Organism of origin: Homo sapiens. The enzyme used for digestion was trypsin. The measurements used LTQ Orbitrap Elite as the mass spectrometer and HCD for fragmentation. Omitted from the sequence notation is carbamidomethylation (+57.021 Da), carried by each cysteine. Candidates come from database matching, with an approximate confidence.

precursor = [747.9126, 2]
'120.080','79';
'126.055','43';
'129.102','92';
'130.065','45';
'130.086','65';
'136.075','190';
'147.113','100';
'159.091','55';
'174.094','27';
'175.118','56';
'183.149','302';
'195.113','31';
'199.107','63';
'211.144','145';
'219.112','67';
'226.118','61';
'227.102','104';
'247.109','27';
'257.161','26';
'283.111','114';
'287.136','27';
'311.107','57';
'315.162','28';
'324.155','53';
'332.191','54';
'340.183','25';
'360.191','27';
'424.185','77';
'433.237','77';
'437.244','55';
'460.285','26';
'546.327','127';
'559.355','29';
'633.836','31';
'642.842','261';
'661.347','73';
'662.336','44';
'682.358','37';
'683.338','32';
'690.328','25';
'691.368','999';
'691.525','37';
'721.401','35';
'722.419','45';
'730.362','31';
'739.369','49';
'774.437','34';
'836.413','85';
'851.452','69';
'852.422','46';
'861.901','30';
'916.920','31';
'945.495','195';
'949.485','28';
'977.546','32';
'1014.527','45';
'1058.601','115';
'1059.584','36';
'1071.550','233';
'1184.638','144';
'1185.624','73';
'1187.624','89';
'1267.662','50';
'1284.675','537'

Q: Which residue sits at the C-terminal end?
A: K (lysine).

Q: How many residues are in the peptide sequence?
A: Its length is 14 residues.

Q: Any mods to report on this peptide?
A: No, none to report.

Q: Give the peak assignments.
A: 147.113 (y(1) +K); 332.191 (y(3) +GQ); 433.237 (y(4) +T); 546.327 (y(5) +L); 661.347 (y(6) +D); 774.437 (y(7) +L); 945.495 (y(9) +GN); 1058.601 (y(10) +L); 1187.624 (y(11) +E); 1284.675 (y(12) +P); 642.842 (y(12)^2); 691.368 (y(13)^2 +P); 211.144 (b(2) +LP); 437.244 (b(4) +PE); 721.401 (b(7) +LGN); 949.485 (b(9) +LD); 129.102 (y(1)-H2O); 130.086 (y(1)-NH3); 257.161 (y(2)-H2O); 315.162 (y(3)-NH3); 1267.662 (y(12)-NH3); 633.836 (y(12)-H2O^2); 682.358 (y(13)-H2O^2); 183.149 (a(2)); 195.113 (int. PP); 199.107 (int. PE-CO); 227.102 (int. PE); 287.136 (int. TGQ); 324.155 (int. PPE); 340.183 (int. PEL)

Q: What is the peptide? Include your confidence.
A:
1. LPPELGNLDLTGQK | near certain, 99%

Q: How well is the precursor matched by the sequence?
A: Calc. m/z 747.9118, error +1.1 ppm.

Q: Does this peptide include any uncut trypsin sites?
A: No missed sites.

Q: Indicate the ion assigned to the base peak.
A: The ion y(13)^2 gives the peak at m/z 691.368; it corresponds to the last 13 residues (PPELGNLDLTGQK), charge 2+.

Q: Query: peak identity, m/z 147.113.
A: m/z: 147.113 | Ion: y(1) | Description: the last residue (K), charge 1+